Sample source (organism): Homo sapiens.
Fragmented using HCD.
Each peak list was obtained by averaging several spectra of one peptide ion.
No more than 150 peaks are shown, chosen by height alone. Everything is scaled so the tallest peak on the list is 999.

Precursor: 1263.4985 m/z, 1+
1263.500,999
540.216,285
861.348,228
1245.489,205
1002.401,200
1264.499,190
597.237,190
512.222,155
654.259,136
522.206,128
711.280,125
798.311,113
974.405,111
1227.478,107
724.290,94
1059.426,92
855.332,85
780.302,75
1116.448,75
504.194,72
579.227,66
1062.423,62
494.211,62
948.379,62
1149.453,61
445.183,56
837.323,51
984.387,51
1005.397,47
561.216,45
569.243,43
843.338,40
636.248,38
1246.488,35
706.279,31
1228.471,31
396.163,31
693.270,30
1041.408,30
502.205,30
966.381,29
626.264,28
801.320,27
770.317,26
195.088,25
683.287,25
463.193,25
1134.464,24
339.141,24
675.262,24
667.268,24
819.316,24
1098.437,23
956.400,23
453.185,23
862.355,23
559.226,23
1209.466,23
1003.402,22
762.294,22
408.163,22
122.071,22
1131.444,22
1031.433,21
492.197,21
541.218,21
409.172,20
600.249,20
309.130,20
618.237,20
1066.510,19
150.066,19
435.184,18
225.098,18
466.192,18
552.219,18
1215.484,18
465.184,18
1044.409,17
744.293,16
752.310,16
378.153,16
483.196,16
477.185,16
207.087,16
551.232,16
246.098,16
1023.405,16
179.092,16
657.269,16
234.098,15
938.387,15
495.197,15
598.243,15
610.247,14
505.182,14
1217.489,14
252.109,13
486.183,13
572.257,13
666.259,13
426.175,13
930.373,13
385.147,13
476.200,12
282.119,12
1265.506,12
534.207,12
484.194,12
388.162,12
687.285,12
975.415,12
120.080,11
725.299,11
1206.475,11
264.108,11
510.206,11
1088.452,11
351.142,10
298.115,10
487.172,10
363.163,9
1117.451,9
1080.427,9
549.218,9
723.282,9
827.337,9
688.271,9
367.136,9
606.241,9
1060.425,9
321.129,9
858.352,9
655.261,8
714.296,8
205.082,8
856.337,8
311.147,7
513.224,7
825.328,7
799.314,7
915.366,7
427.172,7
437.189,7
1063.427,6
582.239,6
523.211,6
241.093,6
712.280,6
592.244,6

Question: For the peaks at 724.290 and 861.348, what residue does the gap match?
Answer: With a residue mass of 137.059, histidine (H) matches the gap of 137.058.

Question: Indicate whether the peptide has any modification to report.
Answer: No, nothing to report.

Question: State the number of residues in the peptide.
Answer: A total of 16 residues.

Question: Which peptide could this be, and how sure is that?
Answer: GGSGGSHGGGSGFGGE - confident, 99%

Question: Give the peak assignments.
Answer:
205.082 → y2
409.172 → y4
466.192 → y5
610.247 → y7
667.268 → y8
724.290 → y9
861.348 → y10
948.379 → y11
1005.397 → y12
1062.423 → y13
1149.453 → y14
1206.475 → y15
540.216 → b7
597.237 → b8
654.259 → b9
711.280 → b10
798.311 → b11
855.332 → b12
1002.401 → b13
1059.426 → b14
1116.448 → b15
706.279 → y9-H2O
843.338 → y10-H2O
930.373 → y11-H2O
1044.409 → y13-H2O
1131.444 → y14-H2O
579.227 → b8-H2O
636.248 → b9-H2O
693.270 → b10-H2O
780.302 → b11-H2O
837.323 → b12-H2O
984.387 → b13-H2O
1041.408 → b14-H2O
1098.437 → b15-H2O
512.222 → a7
569.243 → a8
626.264 → a9
683.287 → a10
770.317 → a11
827.337 → a12
974.405 → a13
1031.433 → a14
1088.452 → a15
1245.489 → precursor-H2O
1263.500 → precursor
195.088 → int(HG)
207.087 → int(SH-H2O)
225.098 → int(SH)
252.109 → int(HGG)
264.108 → int(GSH-H2O)
282.119 → int(GSH)
309.130 → int(HGGG)
339.141 → int(GGSH)
120.080 → immonium F
513.224 → a7 isotope
541.218 → b7 isotope
598.243 → b8 isotope
655.261 → b9 isotope
712.280 → b10 isotope
725.299 → y9 isotope
799.314 → b11 isotope
856.337 → b12 isotope
862.355 → y10 isotope
975.415 → a13 isotope
1003.402 → b13 isotope
1060.425 → b14 isotope
1063.427 → y13 isotope
1117.451 → b15 isotope
1246.488 → precursor-H2O isotope
1264.499 → precursor isotope
1265.506 → precursor 2nd isotope

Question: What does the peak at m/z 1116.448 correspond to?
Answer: The identity of the m/z 1116.448 peak is b15: the first 15 residues (GGSGGSHGGGSGFGG), charge 1+.